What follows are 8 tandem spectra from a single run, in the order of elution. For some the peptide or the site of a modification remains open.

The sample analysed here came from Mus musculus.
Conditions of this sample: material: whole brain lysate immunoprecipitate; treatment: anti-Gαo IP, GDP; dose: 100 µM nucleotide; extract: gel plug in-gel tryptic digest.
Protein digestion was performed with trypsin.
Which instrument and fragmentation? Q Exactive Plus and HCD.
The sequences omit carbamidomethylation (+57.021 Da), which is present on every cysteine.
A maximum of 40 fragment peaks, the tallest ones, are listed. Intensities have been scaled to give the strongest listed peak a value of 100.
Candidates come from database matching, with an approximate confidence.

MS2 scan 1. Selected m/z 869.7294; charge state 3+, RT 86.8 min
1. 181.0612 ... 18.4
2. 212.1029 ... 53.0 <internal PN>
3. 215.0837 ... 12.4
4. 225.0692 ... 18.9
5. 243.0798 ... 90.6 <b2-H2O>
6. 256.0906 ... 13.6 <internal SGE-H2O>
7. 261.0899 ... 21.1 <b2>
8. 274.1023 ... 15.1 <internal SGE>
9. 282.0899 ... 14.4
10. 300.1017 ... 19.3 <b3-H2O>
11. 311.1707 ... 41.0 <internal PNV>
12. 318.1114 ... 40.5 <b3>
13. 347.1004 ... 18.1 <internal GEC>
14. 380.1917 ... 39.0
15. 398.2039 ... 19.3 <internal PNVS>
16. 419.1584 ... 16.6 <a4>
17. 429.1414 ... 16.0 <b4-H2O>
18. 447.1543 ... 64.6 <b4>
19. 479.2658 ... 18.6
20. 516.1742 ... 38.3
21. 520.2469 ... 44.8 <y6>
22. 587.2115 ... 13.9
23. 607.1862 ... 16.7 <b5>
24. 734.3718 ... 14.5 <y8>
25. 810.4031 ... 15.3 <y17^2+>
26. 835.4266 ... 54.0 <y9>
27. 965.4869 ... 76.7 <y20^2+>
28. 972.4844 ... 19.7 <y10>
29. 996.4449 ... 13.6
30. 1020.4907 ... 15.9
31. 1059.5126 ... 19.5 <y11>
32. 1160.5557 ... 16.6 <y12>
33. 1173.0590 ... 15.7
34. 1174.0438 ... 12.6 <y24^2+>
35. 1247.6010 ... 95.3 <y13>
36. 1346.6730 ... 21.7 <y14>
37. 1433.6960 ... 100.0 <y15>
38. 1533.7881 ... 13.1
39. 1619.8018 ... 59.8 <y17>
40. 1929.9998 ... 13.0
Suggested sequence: (+26.02)-M(+15.99)SGECAPNVSVSVSTSHTTISGGGSR
How sure: fairly high, 90%
Error: -1.4 ppm
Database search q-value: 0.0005
Neutral mass: 2606.166 Da

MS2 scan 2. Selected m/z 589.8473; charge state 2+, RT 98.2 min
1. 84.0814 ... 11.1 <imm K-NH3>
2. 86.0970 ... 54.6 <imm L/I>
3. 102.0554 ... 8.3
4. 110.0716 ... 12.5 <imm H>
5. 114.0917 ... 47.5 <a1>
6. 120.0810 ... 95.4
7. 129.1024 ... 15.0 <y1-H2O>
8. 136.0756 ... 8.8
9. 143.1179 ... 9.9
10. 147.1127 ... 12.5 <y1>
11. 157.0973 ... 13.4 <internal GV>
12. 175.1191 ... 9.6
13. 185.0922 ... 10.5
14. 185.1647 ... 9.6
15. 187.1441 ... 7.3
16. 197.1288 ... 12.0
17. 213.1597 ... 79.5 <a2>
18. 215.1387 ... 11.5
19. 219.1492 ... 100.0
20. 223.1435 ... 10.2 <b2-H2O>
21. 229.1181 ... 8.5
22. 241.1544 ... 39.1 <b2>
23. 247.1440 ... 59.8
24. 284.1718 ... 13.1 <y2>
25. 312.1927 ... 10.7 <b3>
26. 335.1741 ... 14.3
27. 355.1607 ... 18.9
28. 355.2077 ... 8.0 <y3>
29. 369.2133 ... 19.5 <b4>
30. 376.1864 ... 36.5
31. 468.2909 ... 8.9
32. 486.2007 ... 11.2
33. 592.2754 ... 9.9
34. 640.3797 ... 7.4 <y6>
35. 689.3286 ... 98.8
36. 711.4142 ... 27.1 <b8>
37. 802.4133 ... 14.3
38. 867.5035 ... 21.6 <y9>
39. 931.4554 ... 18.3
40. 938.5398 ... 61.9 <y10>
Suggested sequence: (+42.01)-VVAGVATALAHK
How sure: medium, 70%
Neutral mass: 1177.680 Da

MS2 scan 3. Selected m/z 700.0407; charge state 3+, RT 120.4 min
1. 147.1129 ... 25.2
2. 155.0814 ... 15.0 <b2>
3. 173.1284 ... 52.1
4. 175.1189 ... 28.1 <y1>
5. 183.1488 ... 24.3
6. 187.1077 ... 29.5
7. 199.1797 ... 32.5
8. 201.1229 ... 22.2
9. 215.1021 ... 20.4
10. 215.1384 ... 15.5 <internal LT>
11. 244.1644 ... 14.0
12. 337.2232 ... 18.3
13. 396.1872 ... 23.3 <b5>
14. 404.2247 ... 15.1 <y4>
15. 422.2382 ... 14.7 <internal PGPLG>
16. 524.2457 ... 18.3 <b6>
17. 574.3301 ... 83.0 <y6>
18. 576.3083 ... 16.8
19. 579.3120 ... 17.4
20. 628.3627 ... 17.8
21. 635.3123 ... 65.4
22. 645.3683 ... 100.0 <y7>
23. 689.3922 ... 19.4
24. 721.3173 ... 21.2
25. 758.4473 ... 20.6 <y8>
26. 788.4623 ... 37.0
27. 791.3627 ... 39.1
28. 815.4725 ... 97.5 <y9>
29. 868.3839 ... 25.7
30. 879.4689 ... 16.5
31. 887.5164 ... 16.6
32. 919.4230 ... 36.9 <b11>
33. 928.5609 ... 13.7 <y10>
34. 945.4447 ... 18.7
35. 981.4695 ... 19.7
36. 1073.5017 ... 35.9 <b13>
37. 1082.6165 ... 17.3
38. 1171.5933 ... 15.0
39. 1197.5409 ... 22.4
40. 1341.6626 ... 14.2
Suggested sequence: GPP(+15.99)GAQGPPGSPGPLGIAGLTGAR
How sure: medium, 70%
Neutral mass: 2097.100 Da

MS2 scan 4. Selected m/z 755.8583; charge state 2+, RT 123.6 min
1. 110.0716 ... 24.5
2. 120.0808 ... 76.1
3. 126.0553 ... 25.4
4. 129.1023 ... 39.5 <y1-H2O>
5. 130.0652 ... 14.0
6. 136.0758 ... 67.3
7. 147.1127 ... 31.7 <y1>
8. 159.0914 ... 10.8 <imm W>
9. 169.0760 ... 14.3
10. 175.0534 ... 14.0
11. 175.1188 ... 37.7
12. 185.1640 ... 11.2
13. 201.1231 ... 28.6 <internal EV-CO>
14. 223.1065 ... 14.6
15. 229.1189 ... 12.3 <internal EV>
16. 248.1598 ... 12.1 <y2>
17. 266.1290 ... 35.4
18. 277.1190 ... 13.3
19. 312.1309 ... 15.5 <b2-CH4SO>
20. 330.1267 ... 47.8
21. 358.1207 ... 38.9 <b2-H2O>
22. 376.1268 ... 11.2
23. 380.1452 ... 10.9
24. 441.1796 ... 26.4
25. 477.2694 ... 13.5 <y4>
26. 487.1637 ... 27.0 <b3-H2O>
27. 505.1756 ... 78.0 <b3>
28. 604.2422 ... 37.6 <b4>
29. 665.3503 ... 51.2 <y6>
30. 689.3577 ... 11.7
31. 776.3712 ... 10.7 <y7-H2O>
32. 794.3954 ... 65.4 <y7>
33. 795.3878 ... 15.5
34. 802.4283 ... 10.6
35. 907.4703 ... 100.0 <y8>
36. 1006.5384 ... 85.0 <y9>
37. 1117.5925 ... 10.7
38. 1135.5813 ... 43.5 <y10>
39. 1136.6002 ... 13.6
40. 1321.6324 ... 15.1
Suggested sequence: (+42.01)-M(+15.99)WEVLESTTQTK
How sure: low, 55%
Close rivals: (+42.01)-MW(+15.99)EVLESTTQTK (very low, 30%)
Same sequence; the site is what is uncertain.
Neutral mass: 1509.702 Da

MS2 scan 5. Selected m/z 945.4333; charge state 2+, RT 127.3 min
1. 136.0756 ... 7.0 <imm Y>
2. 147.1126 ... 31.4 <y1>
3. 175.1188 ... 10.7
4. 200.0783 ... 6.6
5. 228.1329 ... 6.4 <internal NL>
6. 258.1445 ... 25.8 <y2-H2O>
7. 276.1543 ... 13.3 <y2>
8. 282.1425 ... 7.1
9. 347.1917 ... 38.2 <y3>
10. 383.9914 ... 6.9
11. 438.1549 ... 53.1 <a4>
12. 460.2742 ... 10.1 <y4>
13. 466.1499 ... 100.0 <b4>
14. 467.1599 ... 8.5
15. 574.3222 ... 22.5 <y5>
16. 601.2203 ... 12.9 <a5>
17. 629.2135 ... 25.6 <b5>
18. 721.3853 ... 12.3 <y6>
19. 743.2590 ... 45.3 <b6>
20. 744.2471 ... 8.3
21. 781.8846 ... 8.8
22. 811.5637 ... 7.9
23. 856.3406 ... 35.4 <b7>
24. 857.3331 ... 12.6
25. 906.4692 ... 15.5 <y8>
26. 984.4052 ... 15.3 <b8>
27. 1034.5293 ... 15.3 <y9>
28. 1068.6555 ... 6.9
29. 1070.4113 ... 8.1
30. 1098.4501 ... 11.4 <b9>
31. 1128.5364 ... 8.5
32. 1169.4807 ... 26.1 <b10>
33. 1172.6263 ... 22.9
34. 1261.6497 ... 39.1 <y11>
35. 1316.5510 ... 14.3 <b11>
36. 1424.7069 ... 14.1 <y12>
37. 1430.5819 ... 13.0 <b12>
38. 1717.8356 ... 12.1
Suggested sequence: CN(-17.03)AHYNLQNAFNLAEK
How sure: medium, 70%
Neutral mass: 1888.852 Da

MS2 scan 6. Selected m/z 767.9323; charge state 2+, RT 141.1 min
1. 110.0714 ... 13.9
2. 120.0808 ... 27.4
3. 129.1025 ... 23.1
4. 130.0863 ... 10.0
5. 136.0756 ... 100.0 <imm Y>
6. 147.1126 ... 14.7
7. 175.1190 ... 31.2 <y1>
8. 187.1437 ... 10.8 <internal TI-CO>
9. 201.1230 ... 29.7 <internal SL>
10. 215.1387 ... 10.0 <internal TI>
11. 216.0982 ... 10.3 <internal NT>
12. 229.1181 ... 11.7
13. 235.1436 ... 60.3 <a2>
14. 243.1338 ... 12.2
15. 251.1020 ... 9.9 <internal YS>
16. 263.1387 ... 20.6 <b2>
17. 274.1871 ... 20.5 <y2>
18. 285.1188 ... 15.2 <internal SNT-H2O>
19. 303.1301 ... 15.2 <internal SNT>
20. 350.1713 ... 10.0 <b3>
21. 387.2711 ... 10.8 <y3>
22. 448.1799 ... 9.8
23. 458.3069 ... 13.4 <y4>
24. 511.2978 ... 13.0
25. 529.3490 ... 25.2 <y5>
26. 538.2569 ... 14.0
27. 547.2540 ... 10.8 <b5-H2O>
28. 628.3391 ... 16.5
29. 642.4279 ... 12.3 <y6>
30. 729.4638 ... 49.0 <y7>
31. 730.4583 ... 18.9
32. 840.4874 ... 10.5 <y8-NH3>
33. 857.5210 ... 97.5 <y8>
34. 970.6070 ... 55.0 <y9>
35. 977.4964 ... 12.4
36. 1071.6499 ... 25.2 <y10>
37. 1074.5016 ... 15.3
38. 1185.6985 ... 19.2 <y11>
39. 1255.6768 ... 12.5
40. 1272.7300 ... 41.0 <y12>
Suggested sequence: VYSNTIQSLAAIVR
How sure: high, 99%
Elemental formula: C68H115N19O21
Error: -0.9 ppm
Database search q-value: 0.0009
Neutral mass: 1533.850 Da

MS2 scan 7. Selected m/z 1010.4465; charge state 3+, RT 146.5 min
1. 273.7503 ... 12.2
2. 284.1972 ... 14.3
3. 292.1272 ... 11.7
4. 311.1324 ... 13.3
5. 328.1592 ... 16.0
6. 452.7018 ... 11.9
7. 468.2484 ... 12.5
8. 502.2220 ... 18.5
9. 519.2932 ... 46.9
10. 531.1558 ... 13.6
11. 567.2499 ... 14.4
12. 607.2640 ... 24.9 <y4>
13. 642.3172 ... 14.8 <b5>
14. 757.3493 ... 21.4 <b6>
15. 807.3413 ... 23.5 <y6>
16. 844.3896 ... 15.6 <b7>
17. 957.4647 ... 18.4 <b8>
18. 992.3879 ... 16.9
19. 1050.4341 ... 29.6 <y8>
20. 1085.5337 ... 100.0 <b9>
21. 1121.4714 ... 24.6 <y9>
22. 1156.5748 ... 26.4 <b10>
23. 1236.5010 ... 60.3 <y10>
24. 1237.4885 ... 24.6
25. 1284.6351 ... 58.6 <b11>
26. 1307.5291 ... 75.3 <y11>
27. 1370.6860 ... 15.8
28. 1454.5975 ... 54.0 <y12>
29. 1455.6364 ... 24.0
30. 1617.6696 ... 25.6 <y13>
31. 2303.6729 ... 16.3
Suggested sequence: RQDLEDSLQAQQYFADANEAES(+27.99)WMR
How sure: fairly high, 85%
Elemental formula: C128H189N37O47S
Error: -2.7 ppm
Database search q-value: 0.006
Neutral mass: 3028.318 Da

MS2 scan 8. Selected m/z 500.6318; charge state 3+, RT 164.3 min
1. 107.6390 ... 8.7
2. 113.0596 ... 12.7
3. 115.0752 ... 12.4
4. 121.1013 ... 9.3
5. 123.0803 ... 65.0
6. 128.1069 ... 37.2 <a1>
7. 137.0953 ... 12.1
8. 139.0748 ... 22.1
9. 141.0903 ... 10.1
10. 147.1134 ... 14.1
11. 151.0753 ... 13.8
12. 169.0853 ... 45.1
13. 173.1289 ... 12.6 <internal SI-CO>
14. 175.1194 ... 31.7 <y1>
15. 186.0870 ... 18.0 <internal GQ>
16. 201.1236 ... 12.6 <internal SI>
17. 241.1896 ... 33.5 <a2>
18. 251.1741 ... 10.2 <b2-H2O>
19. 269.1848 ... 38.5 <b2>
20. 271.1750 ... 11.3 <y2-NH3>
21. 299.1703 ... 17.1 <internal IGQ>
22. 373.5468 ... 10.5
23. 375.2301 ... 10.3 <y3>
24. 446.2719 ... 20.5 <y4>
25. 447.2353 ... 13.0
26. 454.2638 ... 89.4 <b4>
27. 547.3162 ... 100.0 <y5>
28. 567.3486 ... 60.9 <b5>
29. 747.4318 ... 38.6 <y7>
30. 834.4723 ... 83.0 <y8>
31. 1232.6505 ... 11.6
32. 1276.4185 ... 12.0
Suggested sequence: (+42.01)-LIGQIVSSITASLR
How sure: fairly high, 85%
Elemental formula: C66H118N18O21
Error: +1.1 ppm
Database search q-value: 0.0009
Neutral mass: 1498.874 Da